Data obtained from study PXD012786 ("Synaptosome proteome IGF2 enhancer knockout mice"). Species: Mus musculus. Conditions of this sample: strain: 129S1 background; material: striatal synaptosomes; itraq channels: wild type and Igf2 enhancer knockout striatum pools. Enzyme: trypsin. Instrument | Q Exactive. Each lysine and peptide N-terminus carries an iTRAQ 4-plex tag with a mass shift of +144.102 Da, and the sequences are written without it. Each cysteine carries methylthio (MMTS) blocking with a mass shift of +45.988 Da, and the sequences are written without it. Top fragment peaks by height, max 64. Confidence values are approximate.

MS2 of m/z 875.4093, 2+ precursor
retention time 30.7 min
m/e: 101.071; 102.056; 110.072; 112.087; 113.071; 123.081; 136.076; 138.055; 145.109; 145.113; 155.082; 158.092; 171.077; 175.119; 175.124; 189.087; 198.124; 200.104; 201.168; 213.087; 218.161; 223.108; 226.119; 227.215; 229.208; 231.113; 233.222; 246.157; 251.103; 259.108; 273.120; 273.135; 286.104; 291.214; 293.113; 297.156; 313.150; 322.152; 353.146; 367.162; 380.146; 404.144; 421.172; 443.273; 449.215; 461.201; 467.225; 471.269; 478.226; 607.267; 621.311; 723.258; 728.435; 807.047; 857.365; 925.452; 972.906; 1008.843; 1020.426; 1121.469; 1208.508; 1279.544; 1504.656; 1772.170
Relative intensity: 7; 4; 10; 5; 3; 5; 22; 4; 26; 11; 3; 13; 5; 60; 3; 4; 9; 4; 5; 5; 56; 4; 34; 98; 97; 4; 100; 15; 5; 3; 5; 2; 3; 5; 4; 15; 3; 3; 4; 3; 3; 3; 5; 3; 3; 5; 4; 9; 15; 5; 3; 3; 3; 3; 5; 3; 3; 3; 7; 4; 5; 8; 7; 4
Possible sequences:
1) TPQASTYSYETSDR, 0.99
Monoisotopic mass: 1748.7975 Da | Precursor mass error: +3.7 ppm | Matched intensity: 39% | Backbone bonds with an ion: 9 of 13 | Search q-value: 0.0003 | Source protein: Microtubule-associated protein 1B (Map1b, P14873) | Location: 2047-2060 | Order not fixed by the main ion series: P2-Q3, S8-Y9, T11-D13
Ion assignments: y1 = 175.12; a1 = 218.16; cleaved tag = 145.11; immonium Y = 136.08; b1 = 246.16; y4 = 478.23; internal PQA = 297.16; y1-NH3 = 158.09; b3 = 471.27; y11 = 1279.54; y8 = 1020.43; immonium Q = 101.07; y13 = 1504.66; y10 = 1208.51; y5 = 607.27; y2-NH3 = 273.12; immonium R-NH3 = 112.09; y7 = 857.37; y4-NH3 = 461.20; immonium E = 102.06; y9 = 1121.47; a3 = 443.27; internal SYE = 380.15